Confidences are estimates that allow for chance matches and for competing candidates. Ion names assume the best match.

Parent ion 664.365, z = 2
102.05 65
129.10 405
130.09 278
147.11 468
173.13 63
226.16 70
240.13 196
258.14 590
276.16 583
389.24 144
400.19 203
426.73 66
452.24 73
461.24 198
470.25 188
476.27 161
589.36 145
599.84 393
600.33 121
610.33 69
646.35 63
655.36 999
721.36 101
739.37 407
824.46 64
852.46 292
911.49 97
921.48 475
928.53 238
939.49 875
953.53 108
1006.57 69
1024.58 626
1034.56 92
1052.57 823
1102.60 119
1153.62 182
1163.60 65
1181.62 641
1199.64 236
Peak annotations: 102.05 = a1, 129.10 = y1-H2O, 130.09 = y1-NH3, 147.11 = y1, 258.14 = y2-H2O, 276.16 = y2, 389.24 = y3, 400.19 = b4, 426.73 = b8^2, 461.24 = b9-H2O^2, 470.25 = b9^2, 476.27 = y4, 589.36 = y5, 599.84 = y11^2, 610.33 = b6, 655.36 = parent-H2O^2, 721.36 = b7-H2O, 739.37 = b7, 824.46 = a8, 852.46 = b8, 911.49 = a9, 921.48 = b9-H2O, 928.53 = y8, 939.49 = b9, 1024.58 = a10, 1034.56 = b10-H2O, 1052.57 = b10, 1153.62 = a11, 1163.60 = b11-H2O, 1181.62 = b11
Candidates:
- EGGRPLELSIEK (very strong)
PTMs: none
Calculated monoisotopic mass: 1326.7143 Da
Matched intensity: 90%
Source protein: Rieske domain-containing protein (KIW84_071846, A0A9D4VJC8)
Organism: Pisum sativum
Observed mass: 1326.715 Da
Stretches of unproven order: G2-R4, P5-L6

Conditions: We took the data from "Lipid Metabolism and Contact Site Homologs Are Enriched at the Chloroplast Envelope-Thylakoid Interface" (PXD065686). Species sampled: Lathyrus oleraceus. Conditions of this sample: material: chloroplast membrane fraction; extract: sucrose gradient membrane fraction, in-gel tryptic digest. Protease: trypsin. Acquisition instrument: Orbitrap Eclipse.